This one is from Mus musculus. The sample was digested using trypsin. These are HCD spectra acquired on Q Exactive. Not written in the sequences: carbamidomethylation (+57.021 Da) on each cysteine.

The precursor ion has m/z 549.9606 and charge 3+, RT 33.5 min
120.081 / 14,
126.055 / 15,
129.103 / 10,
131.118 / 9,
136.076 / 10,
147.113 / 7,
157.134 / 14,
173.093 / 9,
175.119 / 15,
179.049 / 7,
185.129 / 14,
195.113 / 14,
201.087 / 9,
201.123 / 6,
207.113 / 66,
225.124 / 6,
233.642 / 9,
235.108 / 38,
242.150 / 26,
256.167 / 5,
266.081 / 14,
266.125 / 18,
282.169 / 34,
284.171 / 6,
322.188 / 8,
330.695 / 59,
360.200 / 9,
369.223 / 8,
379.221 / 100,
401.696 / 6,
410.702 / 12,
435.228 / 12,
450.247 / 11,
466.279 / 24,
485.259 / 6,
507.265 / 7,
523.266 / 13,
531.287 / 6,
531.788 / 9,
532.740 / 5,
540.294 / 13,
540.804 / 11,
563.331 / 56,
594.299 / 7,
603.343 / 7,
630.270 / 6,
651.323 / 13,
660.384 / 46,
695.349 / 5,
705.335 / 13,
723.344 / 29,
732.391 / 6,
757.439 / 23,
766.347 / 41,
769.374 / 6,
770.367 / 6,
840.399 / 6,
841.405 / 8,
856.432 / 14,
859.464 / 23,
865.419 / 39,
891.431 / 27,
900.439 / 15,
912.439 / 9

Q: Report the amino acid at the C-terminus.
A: R, that is, arginine.

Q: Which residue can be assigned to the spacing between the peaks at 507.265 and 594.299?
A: The observed gap, 87.034, agrees with the residue mass of serine (S), 87.032.

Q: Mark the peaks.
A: y7^2 379.221 | y6^2 330.695 | y5 563.331 | y6 660.384 | y5^2 282.169 | b8 723.344 | b10 891.431 | LAG internal 242.150 | y4 466.279 | y7 757.439 | b3 266.125 | y1 175.119 | PP internal 195.113 | LA-CO internal 157.134 | LA internal 185.129 | b8-H2O 705.335 | b9^2 410.702 | b5 450.247 | y4^2 233.642 | HLA internal 322.188 | y3 369.223 | b6 507.265 | b7 594.299 | b9-H2O^2 401.696 | a8 695.349

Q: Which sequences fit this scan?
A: AGHLAGSEPAPPPPPPR
Estimated probability: 0.99
Lower-ranked matches: none in contention
Likely interfering peptide: SFVDQYGQR (2+, m/z 550.26): b2 235.108 | y3 360.200 | y4 523.266 | y5 651.323 | y6 766.347 | y7 865.419